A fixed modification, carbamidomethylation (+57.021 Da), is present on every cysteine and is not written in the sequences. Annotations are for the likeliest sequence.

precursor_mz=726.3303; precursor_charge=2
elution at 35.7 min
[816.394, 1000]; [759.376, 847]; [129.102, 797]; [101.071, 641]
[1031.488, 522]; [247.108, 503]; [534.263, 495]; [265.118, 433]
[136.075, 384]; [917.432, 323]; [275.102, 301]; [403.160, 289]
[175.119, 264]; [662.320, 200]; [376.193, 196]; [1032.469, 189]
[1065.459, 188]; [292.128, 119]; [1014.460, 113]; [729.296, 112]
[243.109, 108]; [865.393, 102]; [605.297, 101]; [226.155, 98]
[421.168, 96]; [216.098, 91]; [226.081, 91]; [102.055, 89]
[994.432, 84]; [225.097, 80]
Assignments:
m/z 175.119: y1
m/z 376.193: y3
m/z 534.263: y5
m/z 605.297: y6
m/z 662.320: y7
m/z 759.376: y8
m/z 816.394: y9
m/z 917.432: y10
m/z 1031.488: y11
m/z 421.168: b3
m/z 1014.460: y11-NH3
m/z 275.102: b2-H2O
m/z 403.160: b3-H2O
m/z 102.055: a1
m/z 265.118: a2
m/z 216.098: internal NT
m/z 243.109: internal QN
m/z 292.128: internal YQ
m/z 101.071: imm(Q)
m/z 136.075: imm(Y)
Plausible peptides:
1. EYQNTGPGAGTSNR (confident)
Calculated monoisotopic mass: 1450.6437 Da | Precursor error: +1.6 ppm | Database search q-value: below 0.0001

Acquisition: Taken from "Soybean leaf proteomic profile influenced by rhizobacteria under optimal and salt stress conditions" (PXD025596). The origin of the sample is Glycine max. Experimental condition: material: leaf; setting: growth chamber, vermiculite; time: 28 days after planting. Digestion protease: trypsin. Instrument for these spectra: Q Exactive HF.